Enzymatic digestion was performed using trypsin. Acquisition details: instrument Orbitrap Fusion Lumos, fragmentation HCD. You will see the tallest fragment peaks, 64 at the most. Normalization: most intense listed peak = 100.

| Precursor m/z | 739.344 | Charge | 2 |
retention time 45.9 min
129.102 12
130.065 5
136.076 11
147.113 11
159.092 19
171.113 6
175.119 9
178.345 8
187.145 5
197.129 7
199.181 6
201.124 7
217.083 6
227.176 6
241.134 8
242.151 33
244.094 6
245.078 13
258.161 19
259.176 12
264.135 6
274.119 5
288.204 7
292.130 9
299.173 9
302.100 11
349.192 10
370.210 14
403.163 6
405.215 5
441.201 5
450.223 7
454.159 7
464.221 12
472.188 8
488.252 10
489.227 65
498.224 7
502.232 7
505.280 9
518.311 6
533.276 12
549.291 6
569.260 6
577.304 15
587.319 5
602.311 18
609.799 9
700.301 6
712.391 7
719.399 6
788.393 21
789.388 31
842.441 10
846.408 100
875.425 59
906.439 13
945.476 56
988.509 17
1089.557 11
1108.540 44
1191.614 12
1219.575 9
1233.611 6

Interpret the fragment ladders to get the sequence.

With m/z 739.344 and charge 2+, the precursor has a neutral mass of 1476.673 Da.

y series, reading in from the C-terminus, initial value water plus a proton (19.018):
y1 175.119: +156.101 = R
y 489.227: +314.108 = an unassigned stretch
y 602.311: +113.084 = L/I
y 788.393: +186.082 = W
y 875.425: +87.032 = S
y 988.509: +113.084 = L/I
y 1089.557: +101.048 = T
y 1233.611: +144.054 = possibly G + S (order not shown)
MH+ minus the last y ion: 244.07 = possibly D + E, or M(+15.99) + P (order not shown)

The b ladder begins at 1.007 (a proton) and is read from the N-terminus:
b2 245.078: +244.071 = possibly D + E, or M(+15.99) + P (order not shown)
b3 302.100: +57.022 = G

The complement of y 1089.557 lies 87.03 from b 302.100: S

Result: [244.071 Da]GSTLSWL[314.108 Da]R, incomplete where a mass is shown. Each L may be isoleucine.

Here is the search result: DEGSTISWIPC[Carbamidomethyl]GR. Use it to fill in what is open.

244.071 Da is DE, whose residues add up to 244.070.
314.108 Da is PC[Carbamidomethyl]G, whose residues add up to 314.105.
The whole peptide comes to 1476.667 Da, against 1476.673 measured.

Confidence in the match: almost certain
Fragment ions:
y4	489.227
y7	875.425
y6	788.393
immonium W	159.092
y5	602.311
y8	988.509
b2	245.078
b3	302.100
y9	1089.557
int(TISW)	488.252
y1	175.119
a2	217.083
y11	1233.611